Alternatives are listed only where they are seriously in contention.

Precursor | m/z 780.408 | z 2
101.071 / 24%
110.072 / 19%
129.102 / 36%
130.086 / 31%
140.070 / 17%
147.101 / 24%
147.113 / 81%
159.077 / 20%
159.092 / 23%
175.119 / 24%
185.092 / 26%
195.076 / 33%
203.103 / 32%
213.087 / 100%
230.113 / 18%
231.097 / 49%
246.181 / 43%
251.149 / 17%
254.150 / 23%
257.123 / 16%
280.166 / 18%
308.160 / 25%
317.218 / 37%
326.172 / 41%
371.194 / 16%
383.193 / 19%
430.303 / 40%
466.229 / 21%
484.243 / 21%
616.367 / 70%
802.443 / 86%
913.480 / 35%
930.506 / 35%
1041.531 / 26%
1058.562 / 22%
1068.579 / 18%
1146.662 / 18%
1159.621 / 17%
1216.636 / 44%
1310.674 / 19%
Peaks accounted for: 147.113: y1 +K; 246.181: y2 +V; 317.218: y3 +A; 430.303: y4 +L; 616.367: y6 +GE; 802.443: y7 +W; 930.506: y8 +Q; 1058.562: y9 +Q; 1159.621: y10 +T; 1216.636: y11 +G; 231.097: b2 +ET; 129.102: y1-H2O; 130.086: y1-NH3; 913.480: y8-NH3; 1041.531: y9-NH3; 213.087: b2-H2O; 326.172: b3-H2O; 383.193: b4-H2O; 484.243: b5-H2O; 203.103: a2; 159.077: internal-GT; 230.113: internal-TQ; 257.123: internal-QQ; 371.194: internal-GELA; 101.071: imm. Q; 159.092: imm. W
Best candidate: ETLGTQQWGELAVK
Assignment confidence: near certain, 99%
Modifications: none
Chemical formula: C69H110N18O23
Calculated monoisotopic mass: 1558.7991 Da
Matched intensity: 76%
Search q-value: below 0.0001
Protein's organism: Chlamydomonas reinhardtii
Observed mass: 1558.801 Da
Order taken from the database: E1-T2, G9-E10

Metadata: The sample was prepared from Chlamydomonas reinhardtii. Experimental condition: strain: 21gr (CC-1690, mt+); genotype: wild type; material: cilia. The peptides result from digestion with trypsin. Instrument = Q Exactive HF; fragmentation = HCD.